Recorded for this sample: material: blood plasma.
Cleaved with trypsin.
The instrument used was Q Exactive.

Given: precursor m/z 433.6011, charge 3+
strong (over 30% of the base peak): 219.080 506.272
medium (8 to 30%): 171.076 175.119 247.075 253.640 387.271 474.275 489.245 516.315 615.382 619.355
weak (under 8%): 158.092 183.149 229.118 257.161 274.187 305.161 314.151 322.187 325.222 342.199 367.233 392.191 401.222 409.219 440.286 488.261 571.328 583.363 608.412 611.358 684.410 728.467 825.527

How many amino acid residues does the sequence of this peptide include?
Peptide length = 11 residues.

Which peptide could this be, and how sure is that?
TKLMPIVEIVR
Probability correct: 0.99

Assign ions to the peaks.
{"y1": 175.119, "y2": 274.187, "y3": 387.271, "y4": 516.315, "y5": 615.382, "y6": 728.467, "y7": 825.527, "b4": 474.275, "b5": 571.328, "b6": 684.410, "y1-NH3": 158.092, "y2-NH3": 257.161, "b3-H2O": 325.222}

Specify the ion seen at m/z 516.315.
It is y4 at m/z 516.315: the last 4 residues (EIVR), charge 1+.

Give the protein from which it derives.
Apolipoprotein A-I (apoa1, P27007), residues 180 to 190 (shared; other genes: 2).

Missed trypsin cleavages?
Total missed: 1 (after K2).